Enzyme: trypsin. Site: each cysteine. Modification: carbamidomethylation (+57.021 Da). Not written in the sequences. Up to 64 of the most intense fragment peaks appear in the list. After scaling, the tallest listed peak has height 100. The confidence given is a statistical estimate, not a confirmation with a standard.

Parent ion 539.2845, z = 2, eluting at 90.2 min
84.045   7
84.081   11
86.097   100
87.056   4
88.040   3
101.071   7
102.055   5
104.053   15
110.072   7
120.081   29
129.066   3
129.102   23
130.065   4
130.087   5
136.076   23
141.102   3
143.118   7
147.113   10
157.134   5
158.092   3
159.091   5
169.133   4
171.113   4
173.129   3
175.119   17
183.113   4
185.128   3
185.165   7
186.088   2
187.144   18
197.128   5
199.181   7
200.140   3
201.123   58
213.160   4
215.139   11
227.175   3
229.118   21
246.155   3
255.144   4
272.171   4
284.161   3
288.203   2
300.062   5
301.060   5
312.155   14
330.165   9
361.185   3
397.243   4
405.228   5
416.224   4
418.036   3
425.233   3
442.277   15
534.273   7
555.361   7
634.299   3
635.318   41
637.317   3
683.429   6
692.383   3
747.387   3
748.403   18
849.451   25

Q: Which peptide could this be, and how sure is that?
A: DLTITEMVR
ID confidence: almost certain

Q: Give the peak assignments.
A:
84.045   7 [immonium E-18]
84.081   11 [?]
86.097   100 [immonium L/I]
87.056   4 [?]
88.040   3 [a_1]
101.071   7 [?]
102.055   5 [immonium E]
104.053   15 [immonium M]
110.072   7 [?]
120.081   29 [?]
129.066   3 [?]
129.102   23 [?]
130.065   4 [?]
130.087   5 [?]
136.076   23 [?]
141.102   3 [?]
143.118   7 [?]
147.113   10 [?]
157.134   5 [?]
158.092   3 [y_1-17]
159.091   5 [?]
169.133   4 [?]
171.113   4 [?]
173.129   3 [?]
175.119   17 [y_1]
183.113   4 [?]
185.128   3 [?]
185.165   7 [?]
186.088   2 [?]
187.144   18 [int. LT-28]
197.128   5 [int. LT-18]
199.181   7 [?]
200.140   3 [?]
201.123   58 [a_2]
213.160   4 [?]
215.139   11 [int. LT]
227.175   3 [?]
229.118   21 [b_2]
246.155   3 [?]
255.144   4 [?]
272.171   4 [?]
284.161   3 [?]
288.203   2 [?]
300.062   5 [?]
301.060   5 [?]
312.155   14 [b_3-18]
330.165   9 [b_3]
361.185   3 [?]
397.243   4 [?]
405.228   5 [y_3]
416.224   4 [y_7-18(2+)]
418.036   3 [?]
425.233   3 [y_7(2+)]
442.277   15 [?]
534.273   7 [y_4]
555.361   7 [?]
634.299   3 [?]
635.318   41 [y_5]
637.317   3 [?]
683.429   6 [?]
692.383   3 [?]
747.387   3 [?]
748.403   18 [y_6]
849.451   25 [y_7]

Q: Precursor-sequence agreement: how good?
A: Error in ppm: +0.8 (calculated m/z 539.2841).

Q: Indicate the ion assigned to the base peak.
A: The signal at m/z 86.097 is annotated immonium L/I: the immonium ion of leucine or isoleucine.